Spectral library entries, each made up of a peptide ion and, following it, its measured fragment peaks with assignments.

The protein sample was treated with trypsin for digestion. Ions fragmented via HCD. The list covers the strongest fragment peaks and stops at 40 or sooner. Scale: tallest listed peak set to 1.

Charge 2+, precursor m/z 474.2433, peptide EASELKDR
* 84.080 = 0.10 (K-17 immonium)
* 86.096 = 0.07 (L/I immonium)
* 102.055 = 0.12 (a1)
* 129.102 = 0.38
* 147.112 = 0.15
* 155.081 = 0.18
* 173.091 = 0.26 (a2)
* 175.119 = 0.38 (y1)
* 178.254 = 0.12
* 183.076 = 0.15 (b2-18)
* 192.069 = 0.07
* 197.092 = 0.07
* 199.071 = 0.07 (internal-SE-18)
* 201.086 = 0.14 (b2)
* 217.081 = 0.14 (internal-SE)
* 224.040 = 0.19
* 242.113 = 0.06
* 290.146 = 0.12 (y2)
* 299.168 = 0.06
* 374.203 = 0.26 (y6^2)
* 379.693 = 0.08
* 390.209 = 0.09
* 399.151 = 0.12 (b4-18)
* 409.723 = 0.24 (y7^2)
* 418.242 = 0.29 (y3)
* 430.234 = 0.06
* 456.222 = 0.10
* 456.287 = 0.10
* 456.734 = 0.10
* 457.243 = 0.07
* 465.238 = 1.00 (precursor-18^2)
* 519.253 = 0.14
* 531.325 = 0.37 (y4)
* 566.245 = 0.12
* 575.256 = 0.09
* 639.303 = 0.11
* 647.336 = 0.06
* 660.366 = 0.14 (y5)
* 747.399 = 0.45 (y6)
* 749.408 = 0.08
Probability correct: 0.99

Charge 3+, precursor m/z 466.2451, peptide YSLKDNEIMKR
* 129.101 = 0.33
* 130.084 = 0.07
* 136.075 = 0.81 (Y immonium)
* 147.113 = 0.10
* 173.128 = 0.13 (internal-SL-28)
* 175.118 = 0.26 (y1)
* 178.255 = 0.10
* 185.091 = 0.13
* 199.181 = 0.07
* 201.123 = 0.08 (internal-SL)
* 204.133 = 0.09
* 213.088 = 0.09
* 223.108 = 0.22 (a2)
* 251.101 = 0.13 (b2)
* 274.174 = 0.08 (y4^2)
* 279.134 = 1.00
* 303.213 = 0.14 (y2)
* 411.900 = 0.08
* 412.219 = 0.08
* 434.254 = 0.39 (y3)
* 454.558 = 0.06
* 460.583 = 0.07
* 472.277 = 0.22
* 508.767 = 0.07 (y8-17^2)
* 517.278 = 0.48 (y8^2)
* 547.336 = 0.22 (y4)
* 573.816 = 0.23 (y9^2)
* 587.301 = 0.10
* 600.321 = 0.07
* 608.819 = 0.10 (y10-17^2)
* 617.337 = 0.52 (y10^2)
* 676.392 = 0.07 (y5)
* 700.390 = 0.12
* 747.423 = 0.08
* 790.427 = 0.13 (y6)
* 834.452 = 0.16
* 835.429 = 0.07
* 850.390 = 0.12 (b7)
* 905.451 = 0.38 (y7)
* 1033.534 = 0.11 (y8)
Probability correct: 0.99

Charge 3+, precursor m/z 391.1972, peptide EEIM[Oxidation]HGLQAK
* 84.044 = 0.07 (E-18 immonium)
* 84.080 = 0.13 (K-17 immonium)
* 86.096 = 0.24 (L/I immonium)
* 114.091 = 0.09
* 120.080 = 0.09
* 129.102 = 0.43 (y1-18)
* 130.086 = 0.28 (y1-17)
* 136.075 = 0.39
* 143.118 = 0.09
* 147.112 = 0.41 (y1)
* 149.023 = 1.00
* 167.033 = 0.19
* 175.119 = 0.20
* 178.255 = 0.06
* 195.077 = 0.08
* 213.087 = 0.06
* 218.150 = 0.07 (y2)
* 248.160 = 0.08
* 249.160 = 0.53
* 287.149 = 0.08
* 319.172 = 0.12
* 327.191 = 0.09 (y6^2)
* 333.688 = 0.23
* 360.198 = 0.12
* 368.709 = 0.08 (y7-64^2)
* 400.707 = 0.09 (y7^2)
* 419.204 = 0.35
* 505.237 = 0.97
* 516.314 = 0.11 (y5)
* 532.289 = 0.16
* 569.314 = 0.19
* 589.311 = 0.08
* 605.337 = 0.09
* 615.325 = 0.09
* 616.320 = 0.07
* 618.320 = 0.18
* 633.337 = 0.12
* 640.293 = 0.07
* 653.372 = 0.08 (y6)
* 666.371 = 0.11
Probability correct: 0.99

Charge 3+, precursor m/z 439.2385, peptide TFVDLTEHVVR
* 101.134 = 0.07
* 120.080 = 0.42 (F immonium)
* 147.111 = 0.08
* 175.119 = 0.22 (y1)
* 178.237 = 0.18
* 178.268 = 0.19
* 197.127 = 0.19 (internal-LT-18)
* 201.121 = 0.21
* 215.140 = 0.30 (internal-LT)
* 219.150 = 0.11
* 221.127 = 1.00 (a2)
* 312.154 = 0.25
* 341.156 = 0.12
* 373.260 = 0.14 (y3)
* 411.218 = 0.14
* 416.260 = 0.16
* 427.253 = 0.13 (y7^2)
* 484.751 = 0.25
* 510.315 = 0.31 (y4)
* 534.295 = 0.14 (y9^2)
* 534.808 = 0.12
* 563.323 = 0.13
* 571.314 = 0.12
* 634.366 = 0.41
* 635.352 = 0.24
* 740.401 = 0.37 (y6)
* 741.395 = 0.15
* 854.507 = 0.21
* 968.514 = 0.36 (y8)
* 969.542 = 0.13
Probability correct: 0.99